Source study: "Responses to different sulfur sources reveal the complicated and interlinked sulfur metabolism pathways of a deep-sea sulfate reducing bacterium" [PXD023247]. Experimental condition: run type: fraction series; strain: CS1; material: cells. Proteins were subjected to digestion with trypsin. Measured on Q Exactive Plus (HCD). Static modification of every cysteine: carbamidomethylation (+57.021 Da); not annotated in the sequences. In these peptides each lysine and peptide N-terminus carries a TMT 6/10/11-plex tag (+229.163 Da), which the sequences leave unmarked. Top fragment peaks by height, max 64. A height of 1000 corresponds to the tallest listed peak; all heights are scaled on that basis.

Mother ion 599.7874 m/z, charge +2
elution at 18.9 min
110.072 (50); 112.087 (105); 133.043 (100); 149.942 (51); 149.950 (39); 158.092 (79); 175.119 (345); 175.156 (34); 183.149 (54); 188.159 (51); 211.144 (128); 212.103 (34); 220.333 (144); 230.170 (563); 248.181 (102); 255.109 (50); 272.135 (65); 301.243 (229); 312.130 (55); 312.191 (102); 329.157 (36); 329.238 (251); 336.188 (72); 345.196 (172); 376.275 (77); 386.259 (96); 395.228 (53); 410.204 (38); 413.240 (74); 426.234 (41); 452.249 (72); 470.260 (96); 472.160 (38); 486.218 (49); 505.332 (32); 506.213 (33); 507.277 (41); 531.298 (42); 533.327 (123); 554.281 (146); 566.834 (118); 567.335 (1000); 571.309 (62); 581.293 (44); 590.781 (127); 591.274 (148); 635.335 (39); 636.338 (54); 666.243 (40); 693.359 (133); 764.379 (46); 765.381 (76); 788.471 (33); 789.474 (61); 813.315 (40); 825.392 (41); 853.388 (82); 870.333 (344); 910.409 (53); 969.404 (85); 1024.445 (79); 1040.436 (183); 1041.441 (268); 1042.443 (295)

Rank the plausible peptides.
VGFCCGNR
Match confidence: 99%

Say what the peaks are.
[(112.09, "Imm-R-NH3"), (133.04, "Imm-C(cam)"), (158.09, "y1-NH3"), (175.12, "y1"), (230.17, "cleaved tag"), (272.14, "y2-NH3"), (301.24, "a1"), (329.16, "y3-NH3"), (329.24, "b1"), (386.26, "b2"), (505.33, "a3"), (506.21, "y4"), (533.33, "b3"), (590.78, "precursor-H2O++"), (591.27, "precursor-NH3++"), (666.24, "y5"), (693.36, "b4"), (813.32, "y6"), (825.39, "a5"), (853.39, "b5"), (870.33, "y7"), (910.41, "b6"), (1024.45, "b7")]